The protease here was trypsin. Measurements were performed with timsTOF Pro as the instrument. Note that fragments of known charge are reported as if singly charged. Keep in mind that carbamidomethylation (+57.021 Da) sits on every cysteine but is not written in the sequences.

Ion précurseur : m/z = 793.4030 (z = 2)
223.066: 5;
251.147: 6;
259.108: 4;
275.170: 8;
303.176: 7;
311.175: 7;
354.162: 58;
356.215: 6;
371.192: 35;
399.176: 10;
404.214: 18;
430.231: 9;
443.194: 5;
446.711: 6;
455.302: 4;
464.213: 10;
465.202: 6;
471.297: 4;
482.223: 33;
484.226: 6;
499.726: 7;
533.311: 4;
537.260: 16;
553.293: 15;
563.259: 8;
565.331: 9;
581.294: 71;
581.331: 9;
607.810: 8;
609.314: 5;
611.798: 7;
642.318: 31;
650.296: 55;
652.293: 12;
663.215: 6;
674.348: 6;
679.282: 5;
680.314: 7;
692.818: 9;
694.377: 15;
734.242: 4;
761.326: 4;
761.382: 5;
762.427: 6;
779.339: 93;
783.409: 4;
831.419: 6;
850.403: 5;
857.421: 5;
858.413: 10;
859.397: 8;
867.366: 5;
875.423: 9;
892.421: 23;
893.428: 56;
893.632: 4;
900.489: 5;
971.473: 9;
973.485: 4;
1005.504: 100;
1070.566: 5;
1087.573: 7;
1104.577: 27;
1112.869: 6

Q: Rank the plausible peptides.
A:
  (-17.03)-QIEQVLIESEQMR	confident

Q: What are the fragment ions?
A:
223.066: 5 ?;
251.147: 6 ?;
259.108: 4 ?;
275.170: 8 ?;
303.176: 7 ?;
311.175: 7 ?;
354.162: 58 b3;
356.215: 6 ?;
371.192: 35 int(IEQ);
399.176: 10 ?;
404.214: 18 ?;
430.231: 9 ?;
443.194: 5 ?;
446.711: 6 y7²⁺;
455.302: 4 ?;
464.213: 10 b4-H2O;
465.202: 6 b4-NH3;
471.297: 4 ?;
482.223: 33 b4;
484.226: 6 ?;
499.726: 7 ?;
533.311: 4 ?;
537.260: 16 ?;
553.293: 15 ?;
563.259: 8 y4;
565.331: 9 ?;
581.294: 71 b5;
581.331: 9 ?;
607.810: 8 y10-H2O²⁺;
609.314: 5 ?;
611.798: 7 ?;
642.318: 31 ?;
650.296: 55 y5;
652.293: 12 ?;
663.215: 6 ?;
674.348: 6 ?;
679.282: 5 ?;
680.314: 7 ?;
692.818: 9 ?;
694.377: 15 b6;
734.242: 4 ?;
761.326: 4 y6-H2O;
761.382: 5 ?;
762.427: 6 ?;
779.339: 93 y6;
783.409: 4 ?;
831.419: 6 ?;
850.403: 5 ?;
857.421: 5 ?;
858.413: 10 ?;
859.397: 8 ?;
867.366: 5 ?;
875.423: 9 ?;
892.421: 23 y7;
893.428: 56 ?;
893.632: 4 ?;
900.489: 5 ?;
971.473: 9 ?;
973.485: 4 ?;
1005.504: 100 y8;
1070.566: 5 ?;
1087.573: 7 ?;
1104.577: 27 y9;
1112.869: 6 ?

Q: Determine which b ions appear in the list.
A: b3, b4, b5 and b6.

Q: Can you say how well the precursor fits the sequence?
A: Referenced to the computed m/z of 793.3982, the error is +6.1 ppm.